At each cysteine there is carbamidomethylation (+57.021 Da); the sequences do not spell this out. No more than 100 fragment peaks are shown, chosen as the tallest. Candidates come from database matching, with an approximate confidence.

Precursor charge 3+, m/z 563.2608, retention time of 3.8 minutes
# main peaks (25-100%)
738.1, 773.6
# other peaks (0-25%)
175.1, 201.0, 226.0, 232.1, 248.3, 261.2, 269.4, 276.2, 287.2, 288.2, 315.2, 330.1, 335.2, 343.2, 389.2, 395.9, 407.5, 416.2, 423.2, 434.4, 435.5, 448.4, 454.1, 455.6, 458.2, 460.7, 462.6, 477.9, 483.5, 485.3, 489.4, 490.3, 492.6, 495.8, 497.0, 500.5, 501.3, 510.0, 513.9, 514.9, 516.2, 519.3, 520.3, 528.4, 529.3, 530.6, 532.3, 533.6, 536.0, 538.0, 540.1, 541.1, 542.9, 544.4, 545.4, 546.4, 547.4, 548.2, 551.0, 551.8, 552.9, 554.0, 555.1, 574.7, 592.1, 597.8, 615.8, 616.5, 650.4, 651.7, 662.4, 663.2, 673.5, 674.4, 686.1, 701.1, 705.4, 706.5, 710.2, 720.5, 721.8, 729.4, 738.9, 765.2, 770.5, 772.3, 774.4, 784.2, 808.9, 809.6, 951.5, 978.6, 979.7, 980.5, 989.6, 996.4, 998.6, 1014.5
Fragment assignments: 513.9 -> y9-H2O++, 516.2 -> y14+++, 615.8 -> y11++, 673.5 -> y12++, 738.1 -> y13++, 773.6 -> y14++, 808.9 -> y15++
Peptide: AAAEDGEEPKSEPETK (very high)
Mods: none | Calculated monoisotopic mass: 1686.7584 Da | Intensity explained: 39% | Bond coverage: 5 of 15 | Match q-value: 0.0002 | Precursor neutral mass: 1686.761 Da | Order not shown by the fragments: G6-K16

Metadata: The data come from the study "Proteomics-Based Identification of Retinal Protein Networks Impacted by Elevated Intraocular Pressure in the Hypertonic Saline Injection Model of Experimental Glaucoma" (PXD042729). The sample derives from Rattus norvegicus. The sample: strain: Brown Norway; material: retina. Proteolytic enzyme: trypsin. The data come from LTQ Orbitrap Velos. Fragment m/z values are accurate only to about 0.5.